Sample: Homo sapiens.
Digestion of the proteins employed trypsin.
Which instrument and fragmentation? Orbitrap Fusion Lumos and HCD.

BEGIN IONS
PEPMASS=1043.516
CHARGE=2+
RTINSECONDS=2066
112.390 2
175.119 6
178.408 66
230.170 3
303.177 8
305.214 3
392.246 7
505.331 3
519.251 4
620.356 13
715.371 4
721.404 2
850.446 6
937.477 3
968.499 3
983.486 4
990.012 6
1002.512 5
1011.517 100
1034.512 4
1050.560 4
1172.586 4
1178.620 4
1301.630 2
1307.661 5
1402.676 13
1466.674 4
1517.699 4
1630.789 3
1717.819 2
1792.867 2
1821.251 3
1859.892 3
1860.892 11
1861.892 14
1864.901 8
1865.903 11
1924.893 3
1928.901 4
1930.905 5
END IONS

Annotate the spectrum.
y1 = 175.12; y2 = 303.18; whole tag = 305.21; b1 = 392.25; b2 = 505.33; y4 = 519.25; b3 = 620.36; y6-CH4SO = 715.37; b4 = 721.40; b5 = 850.45; b6 = 937.48; precursor-CH4SO++ = 1011.52; precursor-H2O++ = 1034.51; b7 = 1050.56; y10-CH4SO = 1172.59; b8 = 1178.62; y11-CH4SO = 1301.63; b9 = 1307.66; y12-CH4SO = 1402.68; y12 = 1466.67; y13-CH4SO = 1517.70; y14-CH4SO = 1630.79

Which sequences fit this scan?
(tmtpro)-SLDTESLQEM(ox)ISEQR
Confidence: 0.99

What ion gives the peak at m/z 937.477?
Peak at m/z 937.477, assigned b6: the first 6 residues (SLDTES), charge 1+.